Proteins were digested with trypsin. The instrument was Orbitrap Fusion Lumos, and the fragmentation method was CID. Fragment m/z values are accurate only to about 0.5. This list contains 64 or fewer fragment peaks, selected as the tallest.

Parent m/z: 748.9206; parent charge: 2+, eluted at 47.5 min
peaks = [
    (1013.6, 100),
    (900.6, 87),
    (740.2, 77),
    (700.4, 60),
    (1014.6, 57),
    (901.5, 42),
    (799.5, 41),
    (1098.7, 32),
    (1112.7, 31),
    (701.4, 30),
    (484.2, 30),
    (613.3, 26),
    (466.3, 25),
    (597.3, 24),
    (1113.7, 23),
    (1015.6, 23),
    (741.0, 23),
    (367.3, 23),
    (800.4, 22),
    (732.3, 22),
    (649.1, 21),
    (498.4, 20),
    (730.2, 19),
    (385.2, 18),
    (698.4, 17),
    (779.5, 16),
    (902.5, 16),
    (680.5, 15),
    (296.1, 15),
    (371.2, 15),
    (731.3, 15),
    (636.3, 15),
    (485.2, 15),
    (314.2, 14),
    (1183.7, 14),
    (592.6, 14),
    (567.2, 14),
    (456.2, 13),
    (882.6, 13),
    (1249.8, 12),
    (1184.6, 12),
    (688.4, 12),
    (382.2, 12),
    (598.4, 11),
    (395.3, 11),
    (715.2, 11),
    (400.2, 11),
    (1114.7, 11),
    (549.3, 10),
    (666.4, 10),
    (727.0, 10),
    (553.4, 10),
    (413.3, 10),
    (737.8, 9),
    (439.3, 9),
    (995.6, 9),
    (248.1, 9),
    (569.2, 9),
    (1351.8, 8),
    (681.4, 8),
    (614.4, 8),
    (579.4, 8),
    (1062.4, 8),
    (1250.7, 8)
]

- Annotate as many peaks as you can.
  248.1 (y2), 498.4 (y4), 613.3 (y5), 700.4 (y6), 799.5 (y7), 900.6 (y8), 1013.6 (y9), 1112.7 (y10), 1183.7 (y11), 592.6 (y11²⁺), 649.1 (y12²⁺), 314.2 (b3), 385.2 (b4), 484.2 (b5), 597.3 (b6), 698.4 (b7), 1249.8 (b12), 995.6 (y9-H2O), 367.3 (b4-H2O), 466.3 (b5-H2O), 579.4 (b6-H2O), 680.5 (b7-H2O), 779.5 (b8-H2O), 456.2 (a5), 740.2 (p-H2O²⁺), 598.4 (b6 iso1), 614.4 (y5 iso1), 681.4 (b7-H2O iso1), 701.4 (y6 iso1), 800.4 (y7 iso1), 901.5 (y8 iso1), 1014.6 (y9 iso1), 1113.7 (y10 iso1), 1184.6 (y11 iso1), 1250.7 (b12 iso1)

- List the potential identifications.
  {"EALAVLTVSDHLTK": "99%"}

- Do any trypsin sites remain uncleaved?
  No missed cleavages.

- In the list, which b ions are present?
  b3, b4, b5, b6, b7 and b12.

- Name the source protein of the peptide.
  Uridine phosphorylase (H641_09295, U1GA23), residues 196 to 209; it is shared, with other genes numbering 1.

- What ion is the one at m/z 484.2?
  m/z 484.2 = b5; the first 5 residues (EALAV), charge 1+.